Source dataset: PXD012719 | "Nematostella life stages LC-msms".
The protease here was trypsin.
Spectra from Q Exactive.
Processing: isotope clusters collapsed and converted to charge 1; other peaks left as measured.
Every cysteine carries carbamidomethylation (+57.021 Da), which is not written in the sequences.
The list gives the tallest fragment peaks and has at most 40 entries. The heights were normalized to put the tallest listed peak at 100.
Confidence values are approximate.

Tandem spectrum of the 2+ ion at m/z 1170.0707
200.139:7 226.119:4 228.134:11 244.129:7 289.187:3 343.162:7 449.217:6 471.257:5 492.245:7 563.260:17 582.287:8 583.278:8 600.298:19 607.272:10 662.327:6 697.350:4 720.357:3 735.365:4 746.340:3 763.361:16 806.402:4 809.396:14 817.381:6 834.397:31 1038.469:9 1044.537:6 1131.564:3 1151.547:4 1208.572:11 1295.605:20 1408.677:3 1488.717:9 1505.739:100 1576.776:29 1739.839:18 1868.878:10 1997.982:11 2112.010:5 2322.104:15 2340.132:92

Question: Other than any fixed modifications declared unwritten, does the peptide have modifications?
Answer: Negative.

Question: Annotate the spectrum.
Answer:
289.19	y3 +AAK
449.22	y4 +C
563.26	y5 +N
662.33	y6 +V
809.40	y7 +F
1038.47	y9 +ND
1151.55	y10 +L
1208.57	y11 +G
1295.61	y12 +S
1408.68	y13 +I
1505.74	y14 +P
1576.78	y15 +A
1739.84	y16 +Y
1868.88	y17 +E
2112.01	y19 +DK
228.13	b2 +NL
343.16	b3 +D
471.26	b4 +K
600.30	b5 +E
763.36	b6 +Y
834.40	b7 +A
1044.54	b9 +PI
1131.56	b10 +S
1488.72	y14-17
582.29	b5-18
746.34	b6-17
200.14	a2
735.37	a6
806.40	a7
244.13	internal-DK
492.25	internal-KEYA

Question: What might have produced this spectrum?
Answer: NLDKEYAPISGLNDFVNCAAK [confident]